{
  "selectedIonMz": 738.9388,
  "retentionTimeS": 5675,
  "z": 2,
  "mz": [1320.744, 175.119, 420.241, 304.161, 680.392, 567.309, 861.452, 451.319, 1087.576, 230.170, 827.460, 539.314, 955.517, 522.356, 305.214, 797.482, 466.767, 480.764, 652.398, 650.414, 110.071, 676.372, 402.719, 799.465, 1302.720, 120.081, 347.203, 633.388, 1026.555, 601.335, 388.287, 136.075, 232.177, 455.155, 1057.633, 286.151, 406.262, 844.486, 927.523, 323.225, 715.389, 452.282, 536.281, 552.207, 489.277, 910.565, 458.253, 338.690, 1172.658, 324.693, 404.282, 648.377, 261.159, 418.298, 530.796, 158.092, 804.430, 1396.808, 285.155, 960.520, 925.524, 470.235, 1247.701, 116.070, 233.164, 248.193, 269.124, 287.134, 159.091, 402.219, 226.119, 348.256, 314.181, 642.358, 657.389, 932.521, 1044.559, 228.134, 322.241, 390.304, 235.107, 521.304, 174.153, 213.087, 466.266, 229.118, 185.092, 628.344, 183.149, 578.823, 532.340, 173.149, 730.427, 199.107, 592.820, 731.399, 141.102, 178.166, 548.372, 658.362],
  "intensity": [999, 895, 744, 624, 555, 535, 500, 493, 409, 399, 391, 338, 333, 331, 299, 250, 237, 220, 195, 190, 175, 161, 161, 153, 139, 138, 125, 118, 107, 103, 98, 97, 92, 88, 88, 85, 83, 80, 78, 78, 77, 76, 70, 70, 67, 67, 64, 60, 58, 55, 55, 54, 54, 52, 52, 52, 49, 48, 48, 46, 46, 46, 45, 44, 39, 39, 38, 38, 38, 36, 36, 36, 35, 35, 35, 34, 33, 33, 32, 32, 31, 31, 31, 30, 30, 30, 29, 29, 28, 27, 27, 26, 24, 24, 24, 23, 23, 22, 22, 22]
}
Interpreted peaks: 451.319 is y1 +K(tmtpro); 522.356 is y2 +A; 650.414 is y3 +Q; 797.482 is y4 +F; 910.565 is y5 +L; 1057.633 is y6 +F; 420.241 is b1 +(tmtpro)-D; 567.309 is b2 +F; 680.392 is b3 +L; 827.460 is b4 +F; 955.517 is b5 +Q; 1026.555 is b6 +A; 633.388 is y3-NH3; 539.314 is a2; 652.398 is a3; 799.465 is a4; 927.523 is a5; 730.427 is precursor-NH3++; 120.081 is Imm-F; 305.214 is cleaved tag
Proposed peptides:
#1 (tmtpro)-DFLFQAK(tmtpro) - 99%
Monoisotopic mass: 1475.8633 Da
Share of listed intensity explained: 40%
Bond coverage: 6 of 6
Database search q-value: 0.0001
Protein: Cytokine receptor-like factor 1 (Crlf1, Q9JM58)
Protein's organism: Mus musculus

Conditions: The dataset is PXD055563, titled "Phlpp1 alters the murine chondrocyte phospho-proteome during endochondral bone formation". The origin of the sample is Mus musculus. Experimental condition: material: chondrocytes; extract: total protein (unenriched); fraction: 04. Proteins were proteolysed with trypsin. MS used: Orbitrap Fusion Lumos.